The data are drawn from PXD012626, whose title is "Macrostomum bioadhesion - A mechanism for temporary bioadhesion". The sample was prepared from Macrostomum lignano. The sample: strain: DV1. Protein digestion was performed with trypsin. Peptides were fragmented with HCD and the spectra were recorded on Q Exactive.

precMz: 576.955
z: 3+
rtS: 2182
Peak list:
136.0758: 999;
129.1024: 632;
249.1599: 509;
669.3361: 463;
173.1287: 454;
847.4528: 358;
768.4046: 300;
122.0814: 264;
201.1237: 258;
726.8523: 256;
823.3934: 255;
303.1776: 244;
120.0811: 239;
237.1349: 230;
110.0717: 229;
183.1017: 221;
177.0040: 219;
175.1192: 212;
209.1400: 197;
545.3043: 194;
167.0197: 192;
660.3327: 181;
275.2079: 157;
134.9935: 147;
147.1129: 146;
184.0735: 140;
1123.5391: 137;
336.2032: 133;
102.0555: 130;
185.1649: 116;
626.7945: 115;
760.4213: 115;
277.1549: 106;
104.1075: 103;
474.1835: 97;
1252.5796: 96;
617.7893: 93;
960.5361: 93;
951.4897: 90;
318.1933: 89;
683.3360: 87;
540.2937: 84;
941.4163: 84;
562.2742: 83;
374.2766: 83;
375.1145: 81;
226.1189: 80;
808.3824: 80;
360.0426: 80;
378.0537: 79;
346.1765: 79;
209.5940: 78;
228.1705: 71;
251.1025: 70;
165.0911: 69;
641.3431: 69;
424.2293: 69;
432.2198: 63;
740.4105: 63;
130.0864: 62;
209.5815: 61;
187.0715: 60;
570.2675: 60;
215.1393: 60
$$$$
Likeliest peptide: IYSLEGDKYDLEQR
Probability: 0.99
Modifications: none
Elemental formula: C76H117N19O27
Theoretical neutral mass: 1727.8366 Da
Intensity explained: 37%
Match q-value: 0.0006
Order not fixed by the main ion series: G6-D7
Peak labels:
- 102.0555: imm. E
- 136.0758: imm. Y
- 175.1192: y1
- 249.1599: a2
- 277.1549: b2
- 303.1776: y2
- 346.1765: b3-H2O
- 432.2198: y3
- 545.3043: y4
- 562.2742: y9^2+
- 617.7893: y10-H2O^2+
- 626.7945: y10^2+
- 660.3327: y5
- 683.3360: y11^2+
- 726.8523: y12^2+
- 808.3824: y13^2+
- 823.3934: y6
- 951.4897: y7
- 1123.5391: y9
- 1252.5796: y10
Probably co-isolated: HVVFGEVISGDDVVKK (3+), giving y1 147.1129, b2 237.1349, y2 275.2079, b3 336.2032, y3 374.2766, b5 540.2937, b6 669.3361, y7 760.4213, b7 768.4046, y8 847.4528, y9 960.5361